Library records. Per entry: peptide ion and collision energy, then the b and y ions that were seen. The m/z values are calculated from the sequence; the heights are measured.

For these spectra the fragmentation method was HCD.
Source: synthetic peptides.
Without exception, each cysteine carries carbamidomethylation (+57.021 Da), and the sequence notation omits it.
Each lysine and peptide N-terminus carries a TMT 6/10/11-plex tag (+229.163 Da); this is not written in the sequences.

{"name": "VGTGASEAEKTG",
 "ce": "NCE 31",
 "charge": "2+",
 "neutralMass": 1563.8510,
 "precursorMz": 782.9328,
 "mz": [329.239, 386.260, 487.308, 534.345, 544.329, 615.366, 663.387, 694.893, 702.398, 734.425, 745.417, 831.441, 863.467, 902.478, 950.499, 1021.536, 1031.521, 1078.558, 1179.605, 1236.627],
 "RelativeIntensity": [72, 20, 28, 47, 15, 21, 15, 100, 12, 39, 72, 31, 13, 15, 27, 12, 33, 26, 14, 75],
 "ann": ["b1", "b2", "b3", "y3", "b4", "b5", "y4", "b10^2", "b6", "y5", "b11^2", "b7", "y6", "b8", "y7", "y8", "b9", "y9", "y10", "y11"]}

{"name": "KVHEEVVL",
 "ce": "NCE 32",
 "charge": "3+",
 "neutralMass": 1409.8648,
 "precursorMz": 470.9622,
 "mz": [132.102, 231.170, 343.752, 412.281, 476.803, 541.324, 590.858, 640.392],
 "RelativeIntensity": [7, 6, 2, 13, 16, 100, 49, 6],
 "ann": ["y1", "y2", "b2^2", "b3^2", "b4^2", "b5^2", "b6^2", "b7^2"]}

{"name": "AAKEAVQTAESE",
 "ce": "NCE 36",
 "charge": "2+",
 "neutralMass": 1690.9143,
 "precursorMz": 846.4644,
 "mz": [148.060, 235.092, 301.207, 364.135, 372.244, 514.829, 536.220, 578.858, 629.382, 664.278, 664.901, 729.422, 772.938, 858.545, 929.582, 1028.651, 1156.709, 1257.757, 1391.722],
 "RelativeIntensity": [9, 19, 13, 2, 6, 49, 1, 100, 75, 1, 45, 54, 11, 12, 16, 13, 8, 2, 2],
 "ann": ["y1", "y2", "b1", "y3", "b2", "b6^2", "y5", "b7^2", "b8^2", "y6", "b9^2", "b10^2", "b11^2", "b4", "b5", "b6", "b7", "b8", "y11"]}

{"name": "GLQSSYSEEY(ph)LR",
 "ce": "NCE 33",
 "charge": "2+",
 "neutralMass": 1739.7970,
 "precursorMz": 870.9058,
 "mz": [175.119, 287.192, 288.203, 400.276, 528.334, 531.233, 615.366, 660.275, 702.398, 789.318, 865.462, 876.350, 952.494, 1039.413, 1081.536, 1126.445, 1210.579, 1213.477, 1453.609, 1454.620, 1566.693],
 "RelativeIntensity": [100, 41, 13, 61, 69, 40, 35, 44, 35, 4, 50, 32, 24, 18, 40, 19, 32, 34, 22, 20, 26],
 "ann": ["y1", "b1", "y2", "b2", "b3", "y3", "b4", "y4", "b5", "y5", "b6", "y6", "b7", "y7", "b8", "y8", "b9", "y9", "b10", "y11", "b11"]}

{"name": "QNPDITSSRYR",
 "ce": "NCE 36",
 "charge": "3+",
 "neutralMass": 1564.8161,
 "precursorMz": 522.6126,
 "mz": [175.119, 291.161, 338.182, 358.229, 385.201, 441.743, 472.272, 547.783, 569.324, 604.805, 614.828, 668.347, 684.351, 696.359, 769.395, 797.435, 882.479, 1094.559],
 "RelativeIntensity": [25, 3, 5, 19, 5, 69, 65, 8, 3, 10, 7, 12, 100, 7, 14, 7, 6, 6],
 "ann": ["y1", "y4^2", "y2", "b1", "y6^2", "y7^2", "b2", "y9^2", "b3", "y10^2", "b9^2", "y5", "b4", "b10^2", "y6", "b5", "y7", "y9"]}

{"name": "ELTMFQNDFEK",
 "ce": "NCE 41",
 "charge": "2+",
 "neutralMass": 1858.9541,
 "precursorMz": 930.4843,
 "mz": [359.213, 376.276, 472.297, 505.318, 573.345, 652.387, 704.385, 767.414, 851.453, 881.457, 979.512, 1009.515, 1093.555, 1156.584, 1208.582, 1287.624, 1388.672, 1501.756],
 "RelativeIntensity": [100, 48, 53, 18, 68, 37, 35, 9, 18, 10, 7, 6, 3, 6, 10, 3, 3, 2],
 "ann": ["b1", "y1", "b2", "y2", "b3", "y3", "b4", "y4", "b5", "y5", "b6", "y6", "b7", "y7", "b8", "y8", "y9", "y10"]}

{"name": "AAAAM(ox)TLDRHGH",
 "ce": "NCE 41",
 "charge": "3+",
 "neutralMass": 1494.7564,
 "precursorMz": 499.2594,
 "mz": [156.077, 213.098, 253.633, 301.207, 311.146, 350.157, 367.688, 372.244, 418.212, 443.282, 506.258, 514.319, 573.811, 621.285, 642.340, 661.354, 734.369, 762.402, 835.417, 990.513],
 "RelativeIntensity": [96, 32, 8, 18, 2, 10, 9, 43, 3, 93, 14, 100, 4, 31, 3, 7, 19, 3, 19, 2],
 "ann": ["y1", "y2", "y4^2", "b1", "y5^2", "y3", "y6^2", "b2", "y7^2", "b3", "y4", "b4", "b9^2", "y5", "b10^2", "b5", "y6", "b6", "y7", "b8"]}

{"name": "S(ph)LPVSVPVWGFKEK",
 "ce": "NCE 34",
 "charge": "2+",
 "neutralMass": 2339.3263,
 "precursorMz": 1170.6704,
 "mz": [376.276, 397.169, 510.253, 706.374, 724.937, 892.474, 916.048, 972.590, 1009.645, 1066.666, 1252.745, 1448.867],
 "RelativeIntensity": [37, 57, 24, 30, 37, 27, 40, 16, 13, 37, 28, 100],
 "ann": ["y1", "b1", "b2", "b4", "y8^2", "b6", "y12^2", "y13^2", "y4", "y5", "y6", "y8"]}

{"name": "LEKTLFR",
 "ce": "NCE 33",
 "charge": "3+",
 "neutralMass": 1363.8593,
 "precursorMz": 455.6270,
 "mz": [175.119, 322.187, 343.254, 415.281, 435.271, 447.292, 465.805, 472.297, 511.813, 522.347, 536.319, 595.881],
 "RelativeIntensity": [60, 3, 7, 16, 2, 18, 59, 7, 18, 100, 4, 66],
 "ann": ["y1", "y2", "b1", "b3^2", "y3", "y5^2", "b4^2", "b2", "y6^2", "b5^2", "y4", "b6^2"]}

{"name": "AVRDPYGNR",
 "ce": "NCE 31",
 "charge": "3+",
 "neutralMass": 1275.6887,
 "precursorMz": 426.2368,
 "mz": [175.119, 278.692, 289.162, 301.207, 303.653, 336.206, 346.183, 384.732, 400.276, 466.264, 488.752, 494.774, 509.247, 551.796, 606.299, 671.404, 721.326],
 "RelativeIntensity": [20, 14, 2, 8, 7, 86, 21, 3, 12, 4, 2, 7, 18, 16, 100, 1, 6],
 "ann": ["y1", "b3^2", "y2", "b1", "y5^2", "b4^2", "y3", "b5^2", "b2", "b6^2", "y8^2", "b7^2", "y4", "b8^2", "y5", "b4", "y6"]}

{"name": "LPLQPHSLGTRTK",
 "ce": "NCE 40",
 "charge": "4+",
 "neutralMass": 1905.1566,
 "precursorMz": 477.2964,
 "mz": [343.254, 376.276, 376.894, 396.250, 409.245, 440.307, 452.793, 458.284, 477.323, 496.309, 501.800, 553.391, 558.342, 564.838, 613.364, 681.450, 791.494, 904.578, 991.610, 1128.669],
 "RelativeIntensity": [100, 30, 7, 3, 1, 14, 7, 3, 50, 40, 1, 39, 1, 22, 35, 15, 2, 1, 6, 1],
 "ann": ["b1", "y1", "y8^3", "y5^2", "y9^3", "b2", "y6^2", "b6^2", "y2", "y7^2", "b7^2", "b3", "b8^2", "y8^2", "y9^2", "b4", "y5", "y6", "y7", "y8"]}

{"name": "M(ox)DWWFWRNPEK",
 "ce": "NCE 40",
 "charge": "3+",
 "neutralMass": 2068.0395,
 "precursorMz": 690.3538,
 "mz": [301.689, 376.276, 377.206, 436.761, 492.233, 505.318, 529.801, 602.371, 678.312, 696.375, 716.414, 789.414, 846.928, 864.391, 872.515, 1011.460, 1058.594, 1205.663, 1693.778],
 "RelativeIntensity": [11, 86, 3, 7, 10, 21, 11, 100, 10, 12, 48, 76, 23, 10, 5, 3, 7, 11, 12],
 "ann": ["y3^2", "y1", "b1", "y5^2", "b2", "y2", "y6^2", "y3", "b3", "y8^2", "y4", "y9^2", "y10^2", "b4", "y5", "b5", "y6", "y7", "b10"]}